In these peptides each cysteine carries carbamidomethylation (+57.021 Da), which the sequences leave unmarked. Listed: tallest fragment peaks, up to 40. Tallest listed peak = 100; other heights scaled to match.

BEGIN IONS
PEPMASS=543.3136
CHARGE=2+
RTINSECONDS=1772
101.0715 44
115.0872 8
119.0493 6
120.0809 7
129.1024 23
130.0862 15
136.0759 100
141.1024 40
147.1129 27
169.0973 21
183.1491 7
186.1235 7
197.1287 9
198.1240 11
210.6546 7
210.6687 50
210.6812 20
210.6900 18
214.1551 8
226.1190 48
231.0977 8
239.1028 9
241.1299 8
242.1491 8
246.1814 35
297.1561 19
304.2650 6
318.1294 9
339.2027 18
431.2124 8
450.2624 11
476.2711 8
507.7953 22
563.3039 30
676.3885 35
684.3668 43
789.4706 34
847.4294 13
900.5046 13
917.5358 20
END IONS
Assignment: APQILSTEVK [99%]
Modifications: none
Elemental formula: C48H84N12O16
Theoretical neutral mass: 1084.6128 Da
Intensity explained: 52%
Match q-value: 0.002
Observed mass: 1084.613 Da
What each peak is: 101.0715 (imm. Q); 129.1024 (y(1)-H2O); 130.0862 (y(1)-NH3); 141.1024 (a(2)); 147.1129 (y(1)); 169.0973 (b(2)); 246.1814 (y(2)); 297.1561 (b(3)); 318.1294 (internal STE); 339.2027 (internal PQI); 431.2124 (internal LSTE); 450.2624 (y(8)-H2O(2+)); 476.2711 (y(4)); 507.7953 (y(9)(2+)); 563.3039 (y(5)); 676.3885 (y(6)); 789.4706 (y(7)); 900.5046 (y(8)-NH3); 917.5358 (y(8))

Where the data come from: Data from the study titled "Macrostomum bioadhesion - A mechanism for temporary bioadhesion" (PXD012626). The sample was prepared from Macrostomum lignano. The sample: strain: DV1. Digestion of the proteins employed trypsin. Acquisition: HCD on Q Exactive.